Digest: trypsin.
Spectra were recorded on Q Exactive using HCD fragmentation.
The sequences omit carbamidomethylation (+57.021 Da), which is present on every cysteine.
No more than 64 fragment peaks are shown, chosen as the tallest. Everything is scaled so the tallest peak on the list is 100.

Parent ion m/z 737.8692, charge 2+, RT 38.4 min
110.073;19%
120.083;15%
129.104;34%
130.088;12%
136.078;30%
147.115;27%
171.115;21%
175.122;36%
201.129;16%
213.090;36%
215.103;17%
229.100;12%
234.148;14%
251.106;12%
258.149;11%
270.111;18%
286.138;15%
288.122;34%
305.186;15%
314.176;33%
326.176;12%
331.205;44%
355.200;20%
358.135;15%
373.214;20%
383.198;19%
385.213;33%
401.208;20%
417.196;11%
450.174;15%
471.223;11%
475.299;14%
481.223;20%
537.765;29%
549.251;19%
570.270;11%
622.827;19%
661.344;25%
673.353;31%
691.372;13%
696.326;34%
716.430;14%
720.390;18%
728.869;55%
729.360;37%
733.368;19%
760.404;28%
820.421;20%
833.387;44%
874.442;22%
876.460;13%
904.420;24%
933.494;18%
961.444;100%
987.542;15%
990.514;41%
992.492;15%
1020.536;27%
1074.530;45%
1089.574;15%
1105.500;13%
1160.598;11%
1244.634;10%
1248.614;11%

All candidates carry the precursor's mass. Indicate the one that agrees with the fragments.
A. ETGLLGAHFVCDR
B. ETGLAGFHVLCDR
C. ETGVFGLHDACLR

A (ETGLLGAHFVCDR). b and y ion matches: 13 for A, 7 for B and 3 for C.

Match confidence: 99%
Peak assignments: y1 at 175.12 | y4 at 549.25 | y5 at 696.33 | y6 at 833.39 | y6++ at 417.20 | y7 at 904.42 | y8 at 961.44 | y8++ at 481.22 | y9 at 1074.53 | y9++ at 537.77 | y11 at 1244.63 | y11++ at 622.83 | y12++ at 673.35 | b3 at 288.12 | b4 at 401.21 | b2-H2O at 213.09 | b3-H2O at 270.11 | b4-H2O at 383.20 | a4 at 373.21 | prec-H2O++ at 728.87 | prec-NH3++ at 729.36 | imm(H) at 110.07 | imm(F) at 120.08